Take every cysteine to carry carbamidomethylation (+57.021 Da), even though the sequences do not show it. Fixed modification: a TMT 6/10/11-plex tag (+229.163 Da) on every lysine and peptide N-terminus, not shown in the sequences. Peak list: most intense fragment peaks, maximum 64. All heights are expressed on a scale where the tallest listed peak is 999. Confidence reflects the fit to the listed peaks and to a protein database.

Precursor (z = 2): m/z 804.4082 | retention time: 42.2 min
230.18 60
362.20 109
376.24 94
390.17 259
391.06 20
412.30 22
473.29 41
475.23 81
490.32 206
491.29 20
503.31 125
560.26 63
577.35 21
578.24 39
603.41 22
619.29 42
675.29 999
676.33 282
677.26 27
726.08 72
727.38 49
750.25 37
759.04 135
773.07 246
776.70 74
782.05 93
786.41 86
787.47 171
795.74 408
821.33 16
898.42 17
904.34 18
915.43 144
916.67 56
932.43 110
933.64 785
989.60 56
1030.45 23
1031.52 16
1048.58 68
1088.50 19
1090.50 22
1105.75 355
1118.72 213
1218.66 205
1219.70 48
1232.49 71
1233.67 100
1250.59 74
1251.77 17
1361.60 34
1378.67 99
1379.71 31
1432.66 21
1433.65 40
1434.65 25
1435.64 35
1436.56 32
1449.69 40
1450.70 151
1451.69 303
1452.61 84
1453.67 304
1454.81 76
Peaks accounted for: y1 (376.24), y2 (490.32), y3 (619.29), y6 (933.64), y7 (1048.58), y8 (1105.75), y9 (1218.66), b1 (390.17), b2 (503.31), b3 (560.26), b4 (675.29), b6 (932.43), b7 (989.60), b9 (1232.49), y2-NH3 (473.29), y5-NH3 (787.47), y7-H2O (1030.45), y8-NH3 (1088.50), a1 (362.20), a2 (475.23), a8 (1090.50), b5-H2O or y5-H2O (786.41), b6-NH3 or y6-H2O (915.43), parent-H2O 2+ (795.74), b1 iso1 (391.06), y2 iso1 (491.29), y9 iso1 (1219.70)
Candidates: {"CIGDEQGENK": "confident, 99%"}
Molecular formula: C60[13C]8H112N16[15N]2O24S; Precursor mass error: -0.5 ppm; Matched intensity: 61%; Protein match: Lactotransferrin (LTF, P02788); Organism: Homo sapiens; Precursor neutral mass: 1606.802 Da; Residues the ladder does not order: E5-Q6

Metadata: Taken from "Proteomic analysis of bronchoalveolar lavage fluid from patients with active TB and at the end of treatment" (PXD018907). Biological source: Homo sapiens. Peptides were produced with trypsin as the protease. Acquisition: CID on Orbitrap Fusion Lumos. Fragments were measured at unit resolution, so match them within 0.5 m/z.